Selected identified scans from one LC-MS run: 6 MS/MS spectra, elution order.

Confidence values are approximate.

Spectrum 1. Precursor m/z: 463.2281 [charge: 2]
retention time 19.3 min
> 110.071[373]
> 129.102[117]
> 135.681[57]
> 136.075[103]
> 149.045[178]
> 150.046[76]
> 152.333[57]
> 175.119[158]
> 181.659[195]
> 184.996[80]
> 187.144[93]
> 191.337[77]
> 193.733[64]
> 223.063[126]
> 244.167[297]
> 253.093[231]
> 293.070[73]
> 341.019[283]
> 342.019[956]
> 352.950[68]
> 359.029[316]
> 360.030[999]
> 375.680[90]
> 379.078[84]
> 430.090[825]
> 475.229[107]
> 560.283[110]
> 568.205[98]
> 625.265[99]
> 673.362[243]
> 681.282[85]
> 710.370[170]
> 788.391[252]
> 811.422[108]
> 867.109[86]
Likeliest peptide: HDIANAER, probability 99%
Elemental formula: C37H60N14O14; Mass error: +0.3 ppm; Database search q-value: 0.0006
Fragment ions: {"immonium H": 110.071, "y1": 175.119, "b2": 253.093, "y5": 560.283, "y6": 673.362, "y7": 788.391}

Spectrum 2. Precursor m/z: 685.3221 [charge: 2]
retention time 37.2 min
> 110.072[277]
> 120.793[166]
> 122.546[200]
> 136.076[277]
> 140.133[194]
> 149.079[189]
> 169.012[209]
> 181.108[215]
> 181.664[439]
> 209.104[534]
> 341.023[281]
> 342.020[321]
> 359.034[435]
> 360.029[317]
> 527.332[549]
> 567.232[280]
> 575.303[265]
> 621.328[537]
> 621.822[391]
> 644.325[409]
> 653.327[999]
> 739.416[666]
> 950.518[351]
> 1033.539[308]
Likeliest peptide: HAM(+15.99)M(+15.99)QPDAPALR, probability 90%
Elemental formula: C56H92N18O18S2; Mass error: +1.3 ppm; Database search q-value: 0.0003
Fragment ions: {"immonium H": 110.072, "a2": 181.108, "b2": 209.104, "y5": 527.332, "b5-CH4SO": 567.232, "precursor-CH4SO^2": 653.327, "y7": 739.416}

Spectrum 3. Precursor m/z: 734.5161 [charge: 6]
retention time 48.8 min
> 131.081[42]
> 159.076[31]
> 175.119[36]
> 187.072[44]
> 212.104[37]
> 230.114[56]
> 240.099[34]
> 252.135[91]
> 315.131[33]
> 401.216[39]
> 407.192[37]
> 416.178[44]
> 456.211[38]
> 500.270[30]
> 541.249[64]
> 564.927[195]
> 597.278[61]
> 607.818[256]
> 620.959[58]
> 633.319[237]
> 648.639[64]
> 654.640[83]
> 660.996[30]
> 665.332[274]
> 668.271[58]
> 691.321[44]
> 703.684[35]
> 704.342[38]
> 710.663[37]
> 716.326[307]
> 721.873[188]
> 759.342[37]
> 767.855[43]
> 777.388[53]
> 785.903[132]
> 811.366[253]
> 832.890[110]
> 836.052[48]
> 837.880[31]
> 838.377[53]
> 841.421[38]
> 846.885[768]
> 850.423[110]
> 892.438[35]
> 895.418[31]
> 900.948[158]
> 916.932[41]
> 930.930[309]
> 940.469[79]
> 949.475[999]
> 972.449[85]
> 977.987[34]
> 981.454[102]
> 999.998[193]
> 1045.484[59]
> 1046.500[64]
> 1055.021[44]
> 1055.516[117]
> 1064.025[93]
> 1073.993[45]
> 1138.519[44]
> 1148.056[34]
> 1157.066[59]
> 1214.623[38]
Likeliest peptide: SAQEHDKGDRPPSSEAPATQGEQTPTEQIDSQSQQVRPER, probability 99%
Elemental formula: C178H285N59O72; Mass error: +1.7 ppm; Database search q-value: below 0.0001
Fragment ions: {"a2": 131.081, "b2": 159.076, "y1": 175.119, "int(GE)": 187.072, "int(TQ-H2O)": 212.104, "int(TQ)": 230.114, "int(QGE)": 315.131, "y3": 401.216, "b4": 416.178, "int(EQTP)": 456.211, "y8^2": 500.270, "b15^3": 541.249, "b16^3": 564.927, "b17^3": 597.278, "y10^2": 607.818, "b18^3": 620.959, "y16^3": 633.319, "b19^3": 654.640, "y11^2": 665.332, "b6": 668.271, "b21^3": 716.326, "y12^2": 721.873, "b22^3": 759.342, "y13-NH3^2": 777.388, "y13^2": 785.903, "b15^2": 811.366, "b16-H2O^2": 837.880, "b16-NH3^2": 838.377, "y14-H2O^2": 841.421, "b16^2": 846.885, "y14^2": 850.423, "y15-NH3^2": 892.438, "b17^2": 895.418, "y15^2": 900.948, "b18^2": 930.930, "y16-H2O^2": 940.469, "y16^2": 949.475, "b19-H2O^2": 972.449, "b19^2": 981.454, "y17^2": 999.998, "b20^2": 1045.484, "y18-H2O^2": 1055.021, "y18-NH3^2": 1055.516, "y18^2": 1064.025, "b21^2": 1073.993, "b22^2": 1138.519, "y20-H2O^2": 1148.056, "y20^2": 1157.066, "y10": 1214.623}

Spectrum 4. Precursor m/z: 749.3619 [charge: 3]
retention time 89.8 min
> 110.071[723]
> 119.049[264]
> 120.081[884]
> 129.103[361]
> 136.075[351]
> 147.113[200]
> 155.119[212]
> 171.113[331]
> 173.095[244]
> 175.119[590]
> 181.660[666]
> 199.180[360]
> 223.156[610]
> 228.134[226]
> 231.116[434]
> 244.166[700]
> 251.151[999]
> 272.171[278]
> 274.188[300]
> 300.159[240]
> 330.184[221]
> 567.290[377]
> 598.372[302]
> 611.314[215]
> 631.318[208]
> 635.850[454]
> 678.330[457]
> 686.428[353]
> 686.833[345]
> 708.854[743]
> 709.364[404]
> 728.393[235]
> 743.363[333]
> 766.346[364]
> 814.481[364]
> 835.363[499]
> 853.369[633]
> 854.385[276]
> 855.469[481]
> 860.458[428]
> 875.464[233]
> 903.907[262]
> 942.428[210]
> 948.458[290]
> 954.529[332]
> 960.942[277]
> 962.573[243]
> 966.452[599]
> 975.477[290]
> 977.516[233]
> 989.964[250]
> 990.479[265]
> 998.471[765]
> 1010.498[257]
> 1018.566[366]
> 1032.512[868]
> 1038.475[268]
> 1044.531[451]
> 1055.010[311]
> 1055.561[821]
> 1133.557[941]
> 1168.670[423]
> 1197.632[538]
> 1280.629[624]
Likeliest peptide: HLLDGDDSLFTGDFDRPTPK, probability 99%
Elemental formula: C99H148N26O34; Mass error: -0.6 ppm; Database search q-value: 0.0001
Fragment ions: {"immonium H": 110.071, "immonium F": 120.081, "y1-H2O": 129.103, "y1": 147.113, "a2": 223.156, "y2": 244.166, "b2": 251.151, "y10^2": 567.290, "y5": 598.372, "precursor-H2O^3": 743.363, "b7": 766.346, "b8-H2O": 835.363, "b8": 853.369, "y7": 860.458, "b17-H2O^2": 942.428, "b9": 966.452, "y8": 975.477, "y18-NH3^2": 989.964, "y18^2": 998.471, "y9": 1032.512, "y19^2": 1055.010, "y10": 1133.557, "y11": 1280.629}

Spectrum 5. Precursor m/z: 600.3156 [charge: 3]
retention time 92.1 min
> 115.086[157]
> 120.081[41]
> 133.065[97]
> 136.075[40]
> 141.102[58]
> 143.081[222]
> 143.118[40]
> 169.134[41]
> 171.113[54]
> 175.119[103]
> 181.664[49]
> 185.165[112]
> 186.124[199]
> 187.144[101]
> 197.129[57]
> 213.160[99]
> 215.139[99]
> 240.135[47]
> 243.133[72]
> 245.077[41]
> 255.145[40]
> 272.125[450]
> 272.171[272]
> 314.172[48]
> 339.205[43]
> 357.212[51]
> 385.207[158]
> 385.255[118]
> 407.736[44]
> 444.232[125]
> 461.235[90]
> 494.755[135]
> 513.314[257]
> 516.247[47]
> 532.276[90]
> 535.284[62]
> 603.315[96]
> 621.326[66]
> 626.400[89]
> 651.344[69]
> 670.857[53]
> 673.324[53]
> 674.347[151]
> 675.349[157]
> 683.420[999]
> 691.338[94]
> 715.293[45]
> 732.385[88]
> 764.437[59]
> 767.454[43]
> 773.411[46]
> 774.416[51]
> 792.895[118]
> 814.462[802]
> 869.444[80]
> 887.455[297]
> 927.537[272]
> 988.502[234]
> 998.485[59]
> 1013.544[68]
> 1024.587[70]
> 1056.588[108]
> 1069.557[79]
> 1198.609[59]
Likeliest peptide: LGVALM(+15.99)SLGIINEC(+57.02)HR, probability 90%
Elemental formula: C76H131N23O23S2; Mass error: +1.1 ppm; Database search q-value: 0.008
Fragment ions: {"a2": 143.118, "b2": 171.113, "y1": 175.119, "y11^2": 673.324, "y5": 715.293, "y8": 998.485, "y10": 1198.609}
Another precursor seems to contribute: AAELMGIQIPR, 2+, precursor 599.83. Ions: b2 143.081, b3 272.125, y2 272.171, b4 385.207, y3 385.255, y4 513.314, b5 516.247, y5 626.400, y6 683.420, y7 814.462, y9 1056.588

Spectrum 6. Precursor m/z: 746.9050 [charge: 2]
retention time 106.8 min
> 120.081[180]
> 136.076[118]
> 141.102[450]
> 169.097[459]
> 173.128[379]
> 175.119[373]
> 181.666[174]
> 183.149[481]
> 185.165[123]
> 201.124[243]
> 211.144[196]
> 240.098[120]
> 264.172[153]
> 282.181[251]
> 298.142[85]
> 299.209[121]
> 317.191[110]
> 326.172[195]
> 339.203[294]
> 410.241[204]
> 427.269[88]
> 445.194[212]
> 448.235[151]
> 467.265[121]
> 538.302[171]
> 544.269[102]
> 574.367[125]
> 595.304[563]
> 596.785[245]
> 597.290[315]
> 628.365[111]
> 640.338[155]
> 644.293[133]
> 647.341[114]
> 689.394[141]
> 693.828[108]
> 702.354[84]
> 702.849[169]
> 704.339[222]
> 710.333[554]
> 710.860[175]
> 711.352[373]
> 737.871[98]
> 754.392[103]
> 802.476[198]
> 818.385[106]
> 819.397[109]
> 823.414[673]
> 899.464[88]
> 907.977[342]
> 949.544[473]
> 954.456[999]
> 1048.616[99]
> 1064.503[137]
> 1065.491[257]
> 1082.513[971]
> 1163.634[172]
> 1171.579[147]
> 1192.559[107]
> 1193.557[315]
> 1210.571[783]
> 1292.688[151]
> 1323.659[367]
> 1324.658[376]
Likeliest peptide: SLEDVFLDLTGRK, probability 99%
Elemental formula: C66H109N17O22; Mass error: +1.4 ppm; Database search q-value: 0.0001
Fragment ions: {"immonium F": 120.081, "a2": 173.128, "b2": 201.124, "b4": 445.194, "b5": 544.269, "y5": 574.367, "y6": 689.394, "y7": 802.476, "y8": 949.544, "y9": 1048.616, "y10": 1163.634, "y11": 1292.688}
Another precursor seems to contribute: APIQQMIDFMAAR, 2+, precursor 746.38. Ions: b2 169.097, y1 175.119, b3 282.181, y3 317.191, b4 410.241, y4 448.235, b5 538.302, y5 595.304, y6 710.333, y7 823.414, y8 954.456, y9 1082.513, y10 1210.571, y11 1323.659

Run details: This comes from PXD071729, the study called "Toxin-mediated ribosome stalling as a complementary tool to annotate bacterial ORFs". Taxon: Mycobacterium tuberculosis H37Rv. Digestion enzyme: trypsin. The instrument in this experiment was Orbitrap Eclipse.